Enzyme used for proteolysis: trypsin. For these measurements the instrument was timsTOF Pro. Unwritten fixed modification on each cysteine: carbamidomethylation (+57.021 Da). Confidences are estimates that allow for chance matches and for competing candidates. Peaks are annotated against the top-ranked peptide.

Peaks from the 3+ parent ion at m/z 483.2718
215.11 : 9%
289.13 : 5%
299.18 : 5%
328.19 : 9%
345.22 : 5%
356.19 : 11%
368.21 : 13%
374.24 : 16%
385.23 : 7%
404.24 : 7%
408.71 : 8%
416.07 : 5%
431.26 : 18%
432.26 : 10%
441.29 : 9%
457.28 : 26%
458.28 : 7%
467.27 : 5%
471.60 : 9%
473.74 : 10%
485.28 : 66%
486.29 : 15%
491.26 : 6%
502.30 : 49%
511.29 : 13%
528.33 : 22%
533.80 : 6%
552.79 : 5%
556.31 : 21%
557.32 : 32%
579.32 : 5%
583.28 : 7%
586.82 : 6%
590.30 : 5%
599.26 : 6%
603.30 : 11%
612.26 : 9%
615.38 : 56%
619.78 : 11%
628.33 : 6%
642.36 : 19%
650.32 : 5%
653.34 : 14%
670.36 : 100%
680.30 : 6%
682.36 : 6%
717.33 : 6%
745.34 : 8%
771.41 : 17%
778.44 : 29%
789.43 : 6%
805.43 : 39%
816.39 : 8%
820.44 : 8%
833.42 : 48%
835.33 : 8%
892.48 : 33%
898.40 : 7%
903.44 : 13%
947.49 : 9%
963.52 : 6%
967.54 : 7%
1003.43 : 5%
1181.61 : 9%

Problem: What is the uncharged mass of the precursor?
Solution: 1446.794 Da, from (m/z − 1.00728) × 3.

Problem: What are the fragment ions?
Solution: y4 at 374.24 | y5 at 431.26 | y6 at 502.30 | y7 at 615.38 | y8 at 778.44 | y9 at 892.48 | y10 at 963.52 | b3 at 299.18 | b5 at 485.28 | b6 at 556.31 | b7 at 670.36 | b8 at 833.42 | b5-H2O at 467.27 | b7-NH3 at 653.34 | b8-NH3 at 816.39 | b8-NH3 2+ at 408.71 | a5 at 457.28 | a6 at 528.33 | a7 at 642.36 | a8 at 805.43

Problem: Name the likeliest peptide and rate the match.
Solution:
- RAASVANYLAGGGIK	confident

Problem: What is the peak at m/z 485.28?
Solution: m/z 485.28: b5, the first 5 residues (RAASV), charge 1+.